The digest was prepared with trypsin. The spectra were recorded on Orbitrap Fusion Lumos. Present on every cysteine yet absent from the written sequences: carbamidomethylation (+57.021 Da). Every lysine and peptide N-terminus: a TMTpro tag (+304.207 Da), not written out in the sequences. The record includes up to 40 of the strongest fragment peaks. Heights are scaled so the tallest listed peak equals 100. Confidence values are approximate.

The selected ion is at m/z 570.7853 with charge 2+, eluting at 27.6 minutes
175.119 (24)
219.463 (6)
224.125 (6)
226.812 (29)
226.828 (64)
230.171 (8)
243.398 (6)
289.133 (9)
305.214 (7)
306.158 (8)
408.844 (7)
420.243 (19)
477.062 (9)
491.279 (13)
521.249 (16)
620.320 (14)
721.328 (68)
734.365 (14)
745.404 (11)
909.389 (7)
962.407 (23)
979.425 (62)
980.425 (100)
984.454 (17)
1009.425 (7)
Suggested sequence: DAENTMR (99%)
Modified residues: only the fixed ones; Molecular formula: C39[13C]7H78N12[15N]2O17S; Precursor error: -0.5 ppm; Explained intensity: 34%; Cleavages seen: 6 of 6; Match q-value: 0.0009; Measured neutral mass: 1139.556 Da
Matched peaks: y1 at 175.12 | y2-17 at 289.13 | whole tag at 305.21 | y2 at 306.16 | b1 at 420.24 | b2 at 491.28 | y4 at 521.25 | b3 at 620.32 | y6 at 721.33 | b4 at 734.37